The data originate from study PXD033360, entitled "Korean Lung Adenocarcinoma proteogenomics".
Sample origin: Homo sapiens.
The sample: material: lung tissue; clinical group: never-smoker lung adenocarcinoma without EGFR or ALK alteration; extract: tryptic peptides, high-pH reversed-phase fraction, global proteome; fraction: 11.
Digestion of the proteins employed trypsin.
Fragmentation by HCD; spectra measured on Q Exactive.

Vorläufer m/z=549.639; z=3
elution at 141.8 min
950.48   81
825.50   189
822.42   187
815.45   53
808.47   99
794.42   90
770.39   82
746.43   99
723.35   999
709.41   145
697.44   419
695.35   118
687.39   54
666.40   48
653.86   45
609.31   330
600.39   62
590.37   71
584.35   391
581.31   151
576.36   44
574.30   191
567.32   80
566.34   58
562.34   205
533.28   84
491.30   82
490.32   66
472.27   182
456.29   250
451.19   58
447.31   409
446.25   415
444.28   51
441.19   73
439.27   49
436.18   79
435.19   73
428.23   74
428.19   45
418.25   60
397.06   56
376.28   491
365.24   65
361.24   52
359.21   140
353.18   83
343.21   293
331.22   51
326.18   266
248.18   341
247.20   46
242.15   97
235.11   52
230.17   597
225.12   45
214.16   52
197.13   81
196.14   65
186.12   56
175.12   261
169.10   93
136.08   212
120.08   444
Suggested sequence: (tmt)-ESYNVQLQLPAR
Reliability: 99%
Formula: C70[13C]4H120N19[15N]O22
Theoretical neutral mass: 1645.8991 Da
Assigned peaks:
ion	m/z
Y immonium	136.08
PA internal	169.10
y1	175.12
QL-28 internal	214.16
intact tag	230.17
QL internal	242.15
y3-17	326.18
a1	331.22
y3	343.21
b1	359.21
a2	418.25
b2-18	428.23
y4-17	439.27
b2	446.25
y4	456.29
y5-17	567.32
a3	581.31
y5	584.35
b3	609.31
a4	695.35
y6	697.44
b4	723.35
a5	794.42
y7-17	808.47
b5	822.42
y7	825.50
b6	950.48
Another precursor seems to contribute: (tmt)-DTQLQQIVDK(tmt) (3+), giving y1 376.28, y2 491.30, b3 574.30, y3 590.37, b4 687.39, b5 815.45